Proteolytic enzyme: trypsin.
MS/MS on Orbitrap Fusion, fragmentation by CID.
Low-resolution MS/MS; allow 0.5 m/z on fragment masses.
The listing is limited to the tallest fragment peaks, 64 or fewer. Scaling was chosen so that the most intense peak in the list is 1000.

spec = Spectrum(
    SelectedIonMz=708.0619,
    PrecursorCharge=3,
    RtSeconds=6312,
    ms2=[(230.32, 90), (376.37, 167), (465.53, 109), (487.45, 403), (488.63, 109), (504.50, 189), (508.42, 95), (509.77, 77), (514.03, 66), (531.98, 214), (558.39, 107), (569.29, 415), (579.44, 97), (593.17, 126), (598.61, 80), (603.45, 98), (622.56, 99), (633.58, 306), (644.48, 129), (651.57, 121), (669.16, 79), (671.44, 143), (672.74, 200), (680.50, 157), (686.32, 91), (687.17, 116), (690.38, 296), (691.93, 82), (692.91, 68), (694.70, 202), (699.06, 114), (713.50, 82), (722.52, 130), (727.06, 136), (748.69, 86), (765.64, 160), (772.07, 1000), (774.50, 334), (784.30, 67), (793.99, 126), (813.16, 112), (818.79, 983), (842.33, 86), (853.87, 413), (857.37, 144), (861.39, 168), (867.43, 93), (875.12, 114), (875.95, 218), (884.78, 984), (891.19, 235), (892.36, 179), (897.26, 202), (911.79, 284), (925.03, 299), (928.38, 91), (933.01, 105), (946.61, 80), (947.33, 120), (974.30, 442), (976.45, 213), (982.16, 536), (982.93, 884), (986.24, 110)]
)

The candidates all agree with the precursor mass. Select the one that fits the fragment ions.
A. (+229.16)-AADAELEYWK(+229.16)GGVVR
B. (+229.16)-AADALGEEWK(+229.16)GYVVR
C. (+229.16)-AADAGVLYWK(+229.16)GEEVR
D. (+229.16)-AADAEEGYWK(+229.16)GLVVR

B. The matched b and y ions number 9 for A, 16 for B, 9 for C and 9 for D.

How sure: 0.99
Fragment ions:
ion	m/z
y12^2+	818.79
b14^2+	974.30
y7^2+	569.29
b3	487.45
y8^2+	633.58
b13^2+	925.03
y14^2+	911.79
y13^2+ or b12^2+	875.95
b10^2+	765.64
b7	857.37
b5	671.44
b11^2+	793.99
y5	593.17
b3 isotope	488.63
b4	558.39